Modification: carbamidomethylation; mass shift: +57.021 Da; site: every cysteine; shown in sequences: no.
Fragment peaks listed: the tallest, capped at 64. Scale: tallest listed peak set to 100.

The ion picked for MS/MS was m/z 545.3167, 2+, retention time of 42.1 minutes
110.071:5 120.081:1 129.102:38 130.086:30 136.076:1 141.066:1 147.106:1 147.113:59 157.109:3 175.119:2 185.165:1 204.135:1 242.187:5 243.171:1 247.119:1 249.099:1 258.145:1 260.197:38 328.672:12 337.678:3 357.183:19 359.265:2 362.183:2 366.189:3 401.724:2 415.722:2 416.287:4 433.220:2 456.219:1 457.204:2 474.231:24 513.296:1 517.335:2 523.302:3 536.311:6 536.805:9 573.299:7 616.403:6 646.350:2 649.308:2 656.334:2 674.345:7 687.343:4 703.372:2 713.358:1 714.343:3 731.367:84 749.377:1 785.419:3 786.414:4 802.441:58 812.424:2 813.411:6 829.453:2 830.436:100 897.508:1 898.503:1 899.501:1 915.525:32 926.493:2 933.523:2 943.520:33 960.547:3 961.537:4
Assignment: RTTDVTGVIK 0.99
Modified residues: none; Chemical formula: C46H84N14O16; Precursor mass error: -0.1 ppm; Explained intensity: 92%; Source protein: Elongation factor Tu (tuf, A0A857DGL7); Protein positions: 340-349; Organism: Dehalobacter restrictus; Stretches of unproven order: T2-D4
What each peak is: 147.11: y1 +K; 260.20: y2 +I; 359.27: y3 +V; 416.29: y4 +G; 517.34: y5 +T; 616.40: y6 +V; 933.52: y9 +TTD; 474.23: b4; 573.30: b5 +V; 674.35: b6 +T; 337.68: b6²⁺; 731.37: b7 +G; 366.19: b7²⁺; 830.44: b8 +V; 415.72: b8²⁺; 943.52: b9 +I; 129.10: y1-H2O; 130.09: y1-NH3; 242.19: y2-H2O; 243.17: y2-NH3; 456.22: b4-H2O; 457.20: b4-NH3; 656.33: b6-H2O; 328.67: b6-H2O²⁺; 713.36: b7-H2O; 714.34: b7-NH3; 357.18: b7-H2O²⁺; 812.42: b8-H2O; 813.41: b8-NH3; 926.49: b9-NH3; 646.35: a6; 703.37: a7; 802.44: a8; 915.53: a9; 536.31: precursor-H2O²⁺; 536.81: precursor-NH3²⁺; 258.15: int. VTG

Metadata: The sample under study is from Dehalobacter restrictus. Protease used: trypsin. Recorded with HCD fragmentation (instrument: Orbitrap Exploris 480).